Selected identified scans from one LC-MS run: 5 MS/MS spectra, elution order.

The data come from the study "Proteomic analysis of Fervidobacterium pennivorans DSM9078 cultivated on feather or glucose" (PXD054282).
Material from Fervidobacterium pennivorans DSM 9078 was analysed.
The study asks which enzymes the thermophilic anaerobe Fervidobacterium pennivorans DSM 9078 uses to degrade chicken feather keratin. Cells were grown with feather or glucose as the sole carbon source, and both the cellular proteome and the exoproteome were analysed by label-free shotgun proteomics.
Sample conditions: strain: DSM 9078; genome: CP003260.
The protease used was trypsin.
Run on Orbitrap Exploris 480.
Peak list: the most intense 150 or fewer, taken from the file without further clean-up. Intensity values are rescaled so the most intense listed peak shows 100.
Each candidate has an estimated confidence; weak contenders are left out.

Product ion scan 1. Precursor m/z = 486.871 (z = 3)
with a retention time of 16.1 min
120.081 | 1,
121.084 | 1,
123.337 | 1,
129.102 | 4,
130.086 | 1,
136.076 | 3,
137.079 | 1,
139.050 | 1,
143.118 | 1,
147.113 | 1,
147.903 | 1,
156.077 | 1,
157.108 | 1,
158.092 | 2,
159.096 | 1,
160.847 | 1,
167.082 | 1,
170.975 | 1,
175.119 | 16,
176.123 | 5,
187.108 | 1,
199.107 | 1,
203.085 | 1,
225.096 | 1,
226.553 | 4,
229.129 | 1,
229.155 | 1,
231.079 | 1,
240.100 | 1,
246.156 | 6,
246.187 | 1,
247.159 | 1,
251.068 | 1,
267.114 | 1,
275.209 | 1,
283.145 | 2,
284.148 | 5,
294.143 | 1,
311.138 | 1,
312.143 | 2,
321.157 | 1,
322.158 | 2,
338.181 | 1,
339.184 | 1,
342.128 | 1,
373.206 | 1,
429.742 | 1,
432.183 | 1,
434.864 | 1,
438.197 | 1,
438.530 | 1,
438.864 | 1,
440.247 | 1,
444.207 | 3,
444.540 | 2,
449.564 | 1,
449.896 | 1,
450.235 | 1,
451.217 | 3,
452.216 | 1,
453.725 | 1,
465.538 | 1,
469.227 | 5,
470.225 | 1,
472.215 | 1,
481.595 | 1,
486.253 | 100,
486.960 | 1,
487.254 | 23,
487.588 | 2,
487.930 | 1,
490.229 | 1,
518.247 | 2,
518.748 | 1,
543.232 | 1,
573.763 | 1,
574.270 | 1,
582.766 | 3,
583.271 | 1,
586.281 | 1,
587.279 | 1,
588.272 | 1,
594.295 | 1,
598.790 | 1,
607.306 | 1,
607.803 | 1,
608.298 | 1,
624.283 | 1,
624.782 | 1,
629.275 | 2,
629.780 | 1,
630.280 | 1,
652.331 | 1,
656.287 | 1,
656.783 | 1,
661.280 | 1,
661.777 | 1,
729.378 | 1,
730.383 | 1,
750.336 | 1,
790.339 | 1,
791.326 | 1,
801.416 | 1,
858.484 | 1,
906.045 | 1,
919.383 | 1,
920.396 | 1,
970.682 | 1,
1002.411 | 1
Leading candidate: M(+15.99)M(+15.99)EERYPEDAR 0.99
Intensity explained: 20% | Bond coverage: 9 of 10 | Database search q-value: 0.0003 | Neutral mass: 1457.591 Da | Residues the ladder does not order: E8-D9
Peaks accounted for:
175.119  y1 +R
246.156  y2 +A
490.229  y4 +ED
587.279  y5 +P
294.143  y5++
750.336  y6 +Y
453.725  y7++ +R
518.247  y8++ +E
582.766  y9++ +E
656.287  y10++ +M(+15.99)
157.108  y1-H2O
158.092  y1-NH3
229.129  y2-NH3
472.215  y4-H2O
573.763  y9-H2O++
624.283  y10-CH4SO++
231.079  b2-CH4SO
465.538  p-CH4SO+++
342.128  internal PED
136.076  imm Y
137.079  imm Y 13C
159.096  y1-NH3 13C
176.123  y1 13C
247.159  y2 13C
518.748  y8++ 13C
574.270  y9-H2O++ 13C
583.271  y9++ 13C
624.782  y10-CH4SO++ 13C
656.783  y10++ 13C

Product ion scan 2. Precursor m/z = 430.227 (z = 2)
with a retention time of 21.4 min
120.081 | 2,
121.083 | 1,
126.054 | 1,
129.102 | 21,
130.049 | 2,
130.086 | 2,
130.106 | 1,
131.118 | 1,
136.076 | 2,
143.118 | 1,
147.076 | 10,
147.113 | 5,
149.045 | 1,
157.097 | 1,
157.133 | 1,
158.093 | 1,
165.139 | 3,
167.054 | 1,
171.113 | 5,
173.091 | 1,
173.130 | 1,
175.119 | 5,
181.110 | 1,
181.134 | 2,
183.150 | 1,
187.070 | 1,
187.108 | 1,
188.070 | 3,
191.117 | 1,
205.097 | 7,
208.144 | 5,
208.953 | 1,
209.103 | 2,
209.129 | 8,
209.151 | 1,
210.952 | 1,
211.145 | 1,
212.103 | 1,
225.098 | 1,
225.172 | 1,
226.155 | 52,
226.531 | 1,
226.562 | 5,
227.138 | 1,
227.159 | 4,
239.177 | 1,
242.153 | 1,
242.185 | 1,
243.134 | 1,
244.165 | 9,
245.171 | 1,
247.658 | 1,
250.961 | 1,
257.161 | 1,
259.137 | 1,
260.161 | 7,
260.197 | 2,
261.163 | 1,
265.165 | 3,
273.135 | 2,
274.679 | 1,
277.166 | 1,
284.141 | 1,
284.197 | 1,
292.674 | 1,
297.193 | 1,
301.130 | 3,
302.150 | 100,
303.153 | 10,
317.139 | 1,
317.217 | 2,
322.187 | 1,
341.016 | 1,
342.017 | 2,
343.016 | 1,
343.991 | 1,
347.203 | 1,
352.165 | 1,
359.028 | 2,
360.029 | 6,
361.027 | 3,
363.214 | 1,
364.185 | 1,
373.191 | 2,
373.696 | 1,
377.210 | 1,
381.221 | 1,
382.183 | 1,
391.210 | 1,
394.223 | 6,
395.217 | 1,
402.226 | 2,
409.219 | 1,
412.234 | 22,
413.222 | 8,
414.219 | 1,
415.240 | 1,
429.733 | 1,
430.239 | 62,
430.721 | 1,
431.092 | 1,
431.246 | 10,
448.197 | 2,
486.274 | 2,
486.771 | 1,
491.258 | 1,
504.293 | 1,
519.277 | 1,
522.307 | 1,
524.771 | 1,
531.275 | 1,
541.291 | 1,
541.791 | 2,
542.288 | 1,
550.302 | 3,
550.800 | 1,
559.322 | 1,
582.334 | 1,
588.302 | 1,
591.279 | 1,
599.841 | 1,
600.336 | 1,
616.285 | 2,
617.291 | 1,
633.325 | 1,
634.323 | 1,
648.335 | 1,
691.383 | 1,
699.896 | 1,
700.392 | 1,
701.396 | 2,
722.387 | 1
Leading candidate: HYFPAPK 0.90
Intensity explained: 22% | Bond coverage: 5 of 6 | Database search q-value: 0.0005 | Neutral mass: 858.439 Da | Residues the ladder does not order: P4-A5
Peaks accounted for:
147.113  y1 +K
244.165  y2 +P
559.322  y5 +FPA
722.387  y6 +Y
301.130  b2 +HY
448.197  b3 +F
616.285  b5 +PA
129.102  y1-H2O
130.086  y1-NH3
226.155  y2-H2O
227.138  y2-NH3
297.193  y3-H2O
273.135  a2
120.081  imm F
136.076  imm Y
121.083  imm F 13C
130.106  y1-H2O 13C
245.171  y2 13C
617.291  b5 13C

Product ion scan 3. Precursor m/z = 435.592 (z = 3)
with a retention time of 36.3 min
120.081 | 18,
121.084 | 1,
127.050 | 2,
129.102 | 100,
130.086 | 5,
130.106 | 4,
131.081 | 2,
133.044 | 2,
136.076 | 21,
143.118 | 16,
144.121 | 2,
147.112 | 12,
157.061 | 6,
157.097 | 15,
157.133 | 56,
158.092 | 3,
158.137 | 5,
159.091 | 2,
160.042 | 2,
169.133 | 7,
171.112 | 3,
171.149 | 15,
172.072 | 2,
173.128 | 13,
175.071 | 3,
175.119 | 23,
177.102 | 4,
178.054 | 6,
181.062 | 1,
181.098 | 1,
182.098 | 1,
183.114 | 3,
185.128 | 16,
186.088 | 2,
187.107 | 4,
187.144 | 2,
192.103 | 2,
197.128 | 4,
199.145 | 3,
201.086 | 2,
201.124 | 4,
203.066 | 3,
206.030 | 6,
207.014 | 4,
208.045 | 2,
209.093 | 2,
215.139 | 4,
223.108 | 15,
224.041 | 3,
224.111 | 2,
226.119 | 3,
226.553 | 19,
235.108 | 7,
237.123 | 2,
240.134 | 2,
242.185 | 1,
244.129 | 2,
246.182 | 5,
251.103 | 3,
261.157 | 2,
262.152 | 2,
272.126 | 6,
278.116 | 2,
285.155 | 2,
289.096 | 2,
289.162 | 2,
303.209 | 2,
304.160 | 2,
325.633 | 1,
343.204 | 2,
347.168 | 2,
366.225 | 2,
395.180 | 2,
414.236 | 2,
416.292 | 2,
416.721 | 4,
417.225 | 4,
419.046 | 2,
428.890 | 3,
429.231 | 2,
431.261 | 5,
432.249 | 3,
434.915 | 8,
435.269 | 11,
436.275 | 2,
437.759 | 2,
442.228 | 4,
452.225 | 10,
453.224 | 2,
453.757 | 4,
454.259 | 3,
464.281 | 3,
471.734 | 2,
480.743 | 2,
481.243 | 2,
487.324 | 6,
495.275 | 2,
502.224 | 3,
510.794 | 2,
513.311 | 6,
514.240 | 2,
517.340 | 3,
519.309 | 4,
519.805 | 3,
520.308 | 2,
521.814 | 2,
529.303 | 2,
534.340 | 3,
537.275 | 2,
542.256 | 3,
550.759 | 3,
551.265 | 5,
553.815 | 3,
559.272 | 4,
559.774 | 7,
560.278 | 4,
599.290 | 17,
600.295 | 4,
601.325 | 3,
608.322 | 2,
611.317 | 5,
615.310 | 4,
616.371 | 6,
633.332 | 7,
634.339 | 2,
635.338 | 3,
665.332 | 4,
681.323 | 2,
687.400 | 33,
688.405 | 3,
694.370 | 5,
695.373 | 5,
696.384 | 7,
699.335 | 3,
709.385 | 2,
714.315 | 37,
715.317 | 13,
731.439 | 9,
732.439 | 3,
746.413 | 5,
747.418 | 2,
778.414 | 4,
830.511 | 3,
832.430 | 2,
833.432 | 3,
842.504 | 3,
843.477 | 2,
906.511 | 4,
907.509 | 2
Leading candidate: VVSIKLNGM(+15.99)TVK 0.90
Intensity explained: 20% | Bond coverage: 6 of 11 | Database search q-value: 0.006 | Neutral mass: 1303.754 Da | Residues the ladder does not order: S3-I4, N7-T10
Peaks accounted for:
147.112  y1 +K
246.182  y2 +V
665.332  y6
778.414  y7 +L
906.511  y8 +K
453.757  y8++
553.815  y10++ +SI
199.145  b2 +VV
129.102  y1-H2O
130.086  y1-NH3
521.814  y10-CH4SO++
171.149  a2
130.106  y1-H2O 13C
454.259  y8++ 13C
907.509  y8 13C

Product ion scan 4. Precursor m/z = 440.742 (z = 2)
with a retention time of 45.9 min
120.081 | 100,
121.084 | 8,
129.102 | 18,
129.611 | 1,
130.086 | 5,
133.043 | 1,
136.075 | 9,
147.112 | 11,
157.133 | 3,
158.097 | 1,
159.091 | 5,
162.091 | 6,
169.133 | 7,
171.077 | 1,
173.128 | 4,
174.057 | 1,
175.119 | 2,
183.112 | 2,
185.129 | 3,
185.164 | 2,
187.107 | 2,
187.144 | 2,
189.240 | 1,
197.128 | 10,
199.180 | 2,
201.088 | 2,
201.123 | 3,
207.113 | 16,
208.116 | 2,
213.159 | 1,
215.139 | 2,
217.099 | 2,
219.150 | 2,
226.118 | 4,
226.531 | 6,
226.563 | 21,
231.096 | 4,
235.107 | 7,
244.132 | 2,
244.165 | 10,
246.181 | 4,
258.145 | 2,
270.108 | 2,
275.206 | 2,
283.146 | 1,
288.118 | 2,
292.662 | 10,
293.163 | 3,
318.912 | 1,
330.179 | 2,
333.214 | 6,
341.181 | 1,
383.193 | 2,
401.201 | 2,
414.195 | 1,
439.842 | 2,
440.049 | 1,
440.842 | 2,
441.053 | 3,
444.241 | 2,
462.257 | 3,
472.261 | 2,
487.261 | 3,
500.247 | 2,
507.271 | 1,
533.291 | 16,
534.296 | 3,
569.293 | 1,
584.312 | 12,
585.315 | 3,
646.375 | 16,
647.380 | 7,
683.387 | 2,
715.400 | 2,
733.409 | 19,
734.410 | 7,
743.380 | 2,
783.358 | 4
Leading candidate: FSLAESVK 0.99
Intensity explained: 63% | Bond coverage: 7 of 7 | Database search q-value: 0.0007 | Neutral mass: 879.469 Da | Residues the ladder does not order: none
Peaks accounted for:
147.112  y1 +K
246.181  y2 +V
333.214  y3 +S
462.257  y4 +E
533.291  y5 +A
646.375  y6 +L
733.409  y7 +S
235.107  b2 +FS
129.102  y1-H2O
130.086  y1-NH3
444.241  y4-H2O
258.145  y5-H2O++
715.400  y7-H2O
217.099  b2-H2O
330.179  b3-H2O
207.113  a2
157.133  internal LA-CO
173.128  internal SL-CO
183.112  internal SL-H2O
185.129  internal LA
187.107  internal SV
201.088  internal AE
201.123  internal SL
270.108  internal AES-H2O
288.118  internal AES
401.201  internal SLAE
120.081  imm F
121.084  imm F 13C
208.116  a2 13C
534.296  y5 13C
647.380  y6 13C
734.410  y7 13C

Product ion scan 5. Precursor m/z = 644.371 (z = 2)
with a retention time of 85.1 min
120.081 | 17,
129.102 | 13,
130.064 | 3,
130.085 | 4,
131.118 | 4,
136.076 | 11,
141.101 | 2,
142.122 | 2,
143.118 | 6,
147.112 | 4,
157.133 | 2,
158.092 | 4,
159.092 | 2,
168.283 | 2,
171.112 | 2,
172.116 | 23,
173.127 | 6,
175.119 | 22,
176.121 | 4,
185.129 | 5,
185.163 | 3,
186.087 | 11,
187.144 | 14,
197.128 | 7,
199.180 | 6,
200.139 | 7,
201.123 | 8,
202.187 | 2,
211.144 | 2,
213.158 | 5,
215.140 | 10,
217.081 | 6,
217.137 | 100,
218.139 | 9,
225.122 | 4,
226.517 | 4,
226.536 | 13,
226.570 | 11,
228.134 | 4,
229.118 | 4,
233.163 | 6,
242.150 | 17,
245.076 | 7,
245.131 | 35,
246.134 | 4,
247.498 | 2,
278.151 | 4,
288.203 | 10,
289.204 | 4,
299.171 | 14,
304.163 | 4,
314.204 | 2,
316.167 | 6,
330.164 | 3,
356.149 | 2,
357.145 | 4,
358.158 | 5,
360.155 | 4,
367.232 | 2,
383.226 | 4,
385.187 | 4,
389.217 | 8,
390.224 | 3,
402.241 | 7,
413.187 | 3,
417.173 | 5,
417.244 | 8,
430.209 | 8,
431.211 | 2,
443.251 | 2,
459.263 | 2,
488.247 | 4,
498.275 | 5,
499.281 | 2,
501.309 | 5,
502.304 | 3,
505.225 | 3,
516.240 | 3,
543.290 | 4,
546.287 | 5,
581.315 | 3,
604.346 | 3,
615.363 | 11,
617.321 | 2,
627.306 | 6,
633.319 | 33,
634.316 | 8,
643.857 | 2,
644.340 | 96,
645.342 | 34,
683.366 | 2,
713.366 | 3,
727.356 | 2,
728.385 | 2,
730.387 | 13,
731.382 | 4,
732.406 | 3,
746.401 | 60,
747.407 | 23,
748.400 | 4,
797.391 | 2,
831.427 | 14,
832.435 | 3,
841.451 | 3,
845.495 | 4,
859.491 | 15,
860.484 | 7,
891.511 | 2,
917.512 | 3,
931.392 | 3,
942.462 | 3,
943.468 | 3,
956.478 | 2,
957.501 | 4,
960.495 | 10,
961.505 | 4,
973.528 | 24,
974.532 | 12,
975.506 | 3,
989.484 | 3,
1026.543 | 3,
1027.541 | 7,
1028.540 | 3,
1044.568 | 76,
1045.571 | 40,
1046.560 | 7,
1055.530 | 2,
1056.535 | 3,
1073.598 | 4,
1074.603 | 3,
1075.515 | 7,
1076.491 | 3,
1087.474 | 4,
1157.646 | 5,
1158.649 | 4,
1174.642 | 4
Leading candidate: ITLDLQNIVMK 0.90
Intensity explained: 6% | Bond coverage: 7 of 10 | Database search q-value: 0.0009 | Neutral mass: 1286.727 Da | Residues the ladder does not order: L3-D4, N7-V9
Peaks accounted for:
147.112  y1 +K
278.151  y2 +M
604.346  y5 +NIV
732.406  y6 +Q
845.495  y7 +L
1073.598  y9 +LD
1174.642  y10 +T
215.140  b2 +IT
443.251  b4 +LD
129.102  y1-H2O
130.085  y1-NH3
197.128  b2-H2O
187.144  a2
1074.603  y9 13C
Likely co-fragmented peptide: MIANILSEIER/2 at m/z 644.85, with y1 175.119, b2 245.131, y2 304.163, b3 316.167, y3 417.244, b4 430.209, b5 543.290, y4 546.287, y5 633.319, y6 746.401, y7 859.491, y8 973.528, y9 1044.568, y10 1157.646